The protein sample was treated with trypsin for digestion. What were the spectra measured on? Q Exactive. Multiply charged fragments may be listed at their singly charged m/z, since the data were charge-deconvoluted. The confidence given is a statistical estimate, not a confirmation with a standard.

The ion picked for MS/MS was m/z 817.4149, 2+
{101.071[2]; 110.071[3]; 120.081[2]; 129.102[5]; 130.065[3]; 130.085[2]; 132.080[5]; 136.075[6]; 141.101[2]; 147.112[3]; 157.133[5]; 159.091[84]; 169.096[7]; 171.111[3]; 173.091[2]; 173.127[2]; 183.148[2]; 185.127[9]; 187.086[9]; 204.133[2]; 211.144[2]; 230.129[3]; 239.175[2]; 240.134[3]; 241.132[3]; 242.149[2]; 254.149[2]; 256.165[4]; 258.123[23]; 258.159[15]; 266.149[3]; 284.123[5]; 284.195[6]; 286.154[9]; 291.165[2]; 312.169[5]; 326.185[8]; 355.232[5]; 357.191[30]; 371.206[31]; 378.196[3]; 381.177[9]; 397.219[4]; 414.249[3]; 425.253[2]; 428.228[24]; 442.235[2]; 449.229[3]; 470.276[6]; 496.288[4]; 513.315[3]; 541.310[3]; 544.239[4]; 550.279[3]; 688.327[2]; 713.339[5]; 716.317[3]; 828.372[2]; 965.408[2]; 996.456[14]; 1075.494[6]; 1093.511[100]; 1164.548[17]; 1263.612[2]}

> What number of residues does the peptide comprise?
The peptide is 16 residues long.

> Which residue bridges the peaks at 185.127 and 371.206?
It works out to 186.079, which fits tryptophan (W) (residue mass 186.079).

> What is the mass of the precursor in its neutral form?
The value is 1632.815 Da, the product of (m/z − 1.00728) and 2.

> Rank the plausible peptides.
IAWVAPPADYTASSGK [firm]

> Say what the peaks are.
m/z 147.112: y1
m/z 204.133: y2
m/z 291.165: y3
m/z 378.196: y4
m/z 449.229: y5
m/z 550.279: y6
m/z 713.339: y7
m/z 828.372: y8
m/z 996.456: y10
m/z 1093.511: y11
m/z 1164.548: y12
m/z 1263.612: y13
m/z 185.127: b2
m/z 371.206: b3
m/z 470.276: b4
m/z 541.310: b5
m/z 129.102: y1-H2O
m/z 130.085: y1-NH3
m/z 1075.494: y11-H2O
m/z 157.133: a2
m/z 513.315: a5
m/z 141.101: int. AP-CO
m/z 169.096: int. AP
m/z 171.111: int. VA
m/z 173.091: int. TA
m/z 230.129: int. AW-CO
m/z 258.123: int. AW
m/z 258.159: int. WV-CO
m/z 266.149: int. APP
m/z 284.123: int. PAD
m/z 286.154: int. WV
m/z 357.191: int. AWV
m/z 381.177: int. PPAD
m/z 428.228: int. AWVA
m/z 544.239: int. PPADY
m/z 136.075: immonium Y
m/z 159.091: immonium W